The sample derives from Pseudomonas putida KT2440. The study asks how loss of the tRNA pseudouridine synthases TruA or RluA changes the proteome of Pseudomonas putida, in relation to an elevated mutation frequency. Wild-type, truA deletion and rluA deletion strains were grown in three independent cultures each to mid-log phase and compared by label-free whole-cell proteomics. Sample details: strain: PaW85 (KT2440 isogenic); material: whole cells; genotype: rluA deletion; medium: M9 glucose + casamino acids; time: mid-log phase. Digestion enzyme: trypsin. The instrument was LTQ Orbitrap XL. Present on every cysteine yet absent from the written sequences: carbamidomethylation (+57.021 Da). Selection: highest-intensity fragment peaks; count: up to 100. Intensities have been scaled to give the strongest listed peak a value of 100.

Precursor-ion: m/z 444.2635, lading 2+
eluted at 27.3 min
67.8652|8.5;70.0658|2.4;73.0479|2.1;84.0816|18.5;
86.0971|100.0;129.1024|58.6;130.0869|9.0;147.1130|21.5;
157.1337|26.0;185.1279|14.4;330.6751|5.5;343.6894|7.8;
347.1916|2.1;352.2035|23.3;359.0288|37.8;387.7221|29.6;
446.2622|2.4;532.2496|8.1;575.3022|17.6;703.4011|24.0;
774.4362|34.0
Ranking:
1. IAKEVAEK (confidence 99%)
Chemical formula: C39H70N10O13 | Calculated mass: 886.5124 Da | Precursor mass error: +0.1 ppm | Intensity explained: 86% | Cleavages seen: 6 of 7 | Protein match: Dienelactone hydrolase family protein (PP_4178, Q88FC0) | Neutral mass: 886.512 Da | Order taken from the database: A6-E7
Fragment ions: imm K-NH3 (84.0816) | imm L/I (86.0971) | y1-H2O (129.1024) | y1-NH3 (130.0869) | y1 (147.1130) | a2 (157.1337) | b2 (185.1279) | y6-NH3^2 (343.6894) | y3 (347.1916) | y6^2 (352.2035) | y7^2 (387.7221) | y4 (446.2622) | y5 (575.3022) | y6 (703.4011) | y7 (774.4362)